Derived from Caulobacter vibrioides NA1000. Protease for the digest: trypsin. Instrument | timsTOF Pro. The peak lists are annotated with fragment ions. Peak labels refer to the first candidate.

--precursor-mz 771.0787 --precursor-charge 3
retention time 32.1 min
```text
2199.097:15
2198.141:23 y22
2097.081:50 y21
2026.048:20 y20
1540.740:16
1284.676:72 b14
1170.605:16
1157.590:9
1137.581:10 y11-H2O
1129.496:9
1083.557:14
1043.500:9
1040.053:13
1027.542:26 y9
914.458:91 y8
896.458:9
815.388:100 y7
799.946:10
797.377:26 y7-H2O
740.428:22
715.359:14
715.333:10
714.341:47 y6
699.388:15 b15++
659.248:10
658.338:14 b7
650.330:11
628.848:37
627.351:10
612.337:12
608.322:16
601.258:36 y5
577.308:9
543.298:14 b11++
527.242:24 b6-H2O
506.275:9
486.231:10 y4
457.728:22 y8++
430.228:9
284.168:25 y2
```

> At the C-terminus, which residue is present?
Lysine, symbol K.

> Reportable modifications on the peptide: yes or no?
Yes. To report: deamidation on N21.

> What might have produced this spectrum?
* ITADGSIKPTTAGAIVTIDSN[Deamidated]HK - 95%

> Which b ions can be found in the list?
b7, b11, b14 and b15.

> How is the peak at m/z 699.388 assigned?
m/z 699.388, ion b15++, the first 15 residues (ITADGSIKPTTAGAI), charge 2+.

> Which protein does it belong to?
Autotransporter protein (CCNA_00290, A0A0H3C5K7), residues 55 to 77.

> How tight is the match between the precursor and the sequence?
Calc. m/z 771.0762, error +3.3 ppm.